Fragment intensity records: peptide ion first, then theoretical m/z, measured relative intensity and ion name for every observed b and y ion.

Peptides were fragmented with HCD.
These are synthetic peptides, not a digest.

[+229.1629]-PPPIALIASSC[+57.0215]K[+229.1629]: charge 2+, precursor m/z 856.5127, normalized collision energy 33
327.223; 27 b1
376.276; 45 y1
424.276; 10 b2
536.306; 26 y2
623.338; 24 y3
634.413; 29 b4
693.405; 25 y11^2
705.450; 44 b5
710.370; 40 y4
781.408; 62 y5
818.534; 44 b6
894.492; 38 y6
931.618; 30 b7
1002.655; 20 b8
1007.576; 40 y7
1078.613; 31 y8
1089.687; 8 b9
1176.719; 3 b10
1191.697; 4 y9
1288.750; 29 y10
1336.750; 4 b11
1385.802; 100 y11

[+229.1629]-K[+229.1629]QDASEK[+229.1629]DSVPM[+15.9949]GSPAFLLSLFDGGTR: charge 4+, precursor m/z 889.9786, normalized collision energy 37
175.119; 7 y1
294.218; 2 b1^2
333.188; 2 y3
358.247; 2 b2^2
390.210; 58 y4
415.760; 23 b3^2
451.279; 1 b4^2
492.299; 1 b7^3
505.237; 12 y5
530.642; 26 b8^3
559.316; 6 b6^2
559.652; 22 b9^3
587.428; 3 b1
592.675; 36 b10^3
613.332; 1 y11^2
625.026; 7 b11^3
652.305; 30 y6
674.038; 10 b12^3
693.045; 14 b13^3
697.377; 2 y13^2
715.487; 2 b2
722.056; 52 b14^3
737.945; 4 b7^2
754.407; 7 b15^3
765.389; 22 y7
778.086; 40 b16^3
795.459; 40 b8^2
827.108; 11 b17^3
830.514; 13 b3
838.975; 38 b9^2
852.421; 81 y8
864.803; 4 b18^3
888.509; 100 b10^2
891.448; 3 y17^2
937.035; 2 b11^2
965.505; 60 y9
1010.553; 6 b12^2
1039.064; 6 b13^2
1078.589; 30 y10
1082.580; 24 b14^2
1117.625; 2 b6
1166.625; 9 b16^2
1225.658; 24 y11
1240.159; 6 b17^2
1296.695; 13 y12
1393.747; 31 y13
1480.779; 2 y14
1537.801; 4 y15
1589.910; 2 b8
1776.011; 2 b10

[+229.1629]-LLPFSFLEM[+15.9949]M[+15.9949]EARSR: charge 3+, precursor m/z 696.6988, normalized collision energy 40
175.119; 18 y1
209.630; 1 y3^2
245.148; 18 y4^2
262.151; 11 y2
309.670; 7 y5^2
343.254; 63 b1
383.187; 2 y6^2
418.252; 2 y3
456.338; 100 b2
489.289; 8 y4
553.391; 3 b3
618.332; 4 y5
700.460; 23 b4
787.492; 49 b5
934.560; 32 b6
1047.644; 8 b7
1176.687; 6 b8

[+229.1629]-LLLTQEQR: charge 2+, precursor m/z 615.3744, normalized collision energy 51
175.119; 77 y1
303.178; 23 y2
343.254; 100 b1
432.220; 8 y3
456.338; 85 b2
560.279; 4 y4
569.422; 34 b3
661.326; 5 y5
670.470; 7 b4
774.410; 5 y6
798.529; 2 b5
887.495; 3 y7